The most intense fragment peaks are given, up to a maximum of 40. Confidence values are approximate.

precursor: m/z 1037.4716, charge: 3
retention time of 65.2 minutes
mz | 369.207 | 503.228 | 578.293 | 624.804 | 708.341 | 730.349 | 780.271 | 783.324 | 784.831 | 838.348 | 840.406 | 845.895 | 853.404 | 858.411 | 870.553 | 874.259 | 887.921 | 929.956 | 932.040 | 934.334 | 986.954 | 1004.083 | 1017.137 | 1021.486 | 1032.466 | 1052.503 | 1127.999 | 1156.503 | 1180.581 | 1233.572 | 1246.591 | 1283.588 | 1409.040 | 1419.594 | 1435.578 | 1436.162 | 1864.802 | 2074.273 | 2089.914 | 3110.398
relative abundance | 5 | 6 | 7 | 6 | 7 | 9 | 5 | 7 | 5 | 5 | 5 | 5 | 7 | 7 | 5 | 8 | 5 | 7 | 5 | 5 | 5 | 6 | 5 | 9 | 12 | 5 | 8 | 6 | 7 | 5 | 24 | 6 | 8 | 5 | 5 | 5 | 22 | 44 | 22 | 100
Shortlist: {"KQAEC(cam)LQYPQPAQYSYDGVTEFC(cam)AEK": 0.90}
Theoretical neutral mass: 3109.3797 Da
Precursor error: +4.3 ppm
Cleavages seen: 7 of 25
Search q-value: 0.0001
Annotated peaks: 3110.40 [precursor] | 1246.59 [b10] | 1864.80 [y16] | 2089.91 [y18] | 730.35 [b6] | 1021.49 [b8] | 783.32 [y6] | 858.41 [b7] | 853.40 [b14++] | 840.41 [b7-H2O] | 784.83 [y13++] | 887.92 [b15-H2O++]

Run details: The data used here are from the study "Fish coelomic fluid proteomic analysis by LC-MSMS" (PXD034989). The digesting enzyme was trypsin. Analysis was carried out on timsTOF Pro.